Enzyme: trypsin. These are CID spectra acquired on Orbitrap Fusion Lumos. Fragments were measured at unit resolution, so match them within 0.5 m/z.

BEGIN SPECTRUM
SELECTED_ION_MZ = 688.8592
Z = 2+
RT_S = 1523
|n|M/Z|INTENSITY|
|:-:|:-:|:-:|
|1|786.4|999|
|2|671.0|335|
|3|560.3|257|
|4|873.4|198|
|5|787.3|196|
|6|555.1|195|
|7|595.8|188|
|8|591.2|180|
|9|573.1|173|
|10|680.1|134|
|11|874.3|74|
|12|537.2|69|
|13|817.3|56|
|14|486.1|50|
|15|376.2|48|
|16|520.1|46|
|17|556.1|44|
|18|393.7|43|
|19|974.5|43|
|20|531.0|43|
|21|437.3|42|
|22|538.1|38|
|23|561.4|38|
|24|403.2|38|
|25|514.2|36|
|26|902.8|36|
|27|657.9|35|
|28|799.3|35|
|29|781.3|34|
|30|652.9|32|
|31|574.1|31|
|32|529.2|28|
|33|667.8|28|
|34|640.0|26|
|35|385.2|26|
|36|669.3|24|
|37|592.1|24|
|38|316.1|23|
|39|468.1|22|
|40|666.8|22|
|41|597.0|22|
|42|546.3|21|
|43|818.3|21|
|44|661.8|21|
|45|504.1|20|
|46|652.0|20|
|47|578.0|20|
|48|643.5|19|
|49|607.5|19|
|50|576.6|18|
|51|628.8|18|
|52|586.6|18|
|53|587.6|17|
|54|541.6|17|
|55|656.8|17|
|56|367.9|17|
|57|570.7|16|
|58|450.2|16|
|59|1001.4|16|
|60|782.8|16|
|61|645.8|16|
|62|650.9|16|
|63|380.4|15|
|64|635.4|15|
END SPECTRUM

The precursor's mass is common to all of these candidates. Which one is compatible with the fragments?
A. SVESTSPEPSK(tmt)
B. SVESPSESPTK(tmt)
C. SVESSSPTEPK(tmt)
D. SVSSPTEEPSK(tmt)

Choose A, SVESTSPEPSK(tmt). Match counts for b and y ions: 15 for A, 10 for B, 7 for C and 6 for D.

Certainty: 99%
What each peak is:
ion	m/z
b3	316.1
y1	376.2
y5^2+	393.7
b4	403.2
y6^2+	437.3
b5-18	486.1
b5	504.1
y3	560.3
y3 13C	561.4
b6-18	573.1
b6-18 13C	574.1
b6	591.2
b6 13C	592.1
y9^2+	595.8
prec-18^2+	680.1
y5	786.4
y5 13C	787.3
b8-18	799.3
b8	817.3
b8 13C	818.3
y6	873.4
y6 13C	874.3
y7	974.5
b10	1001.4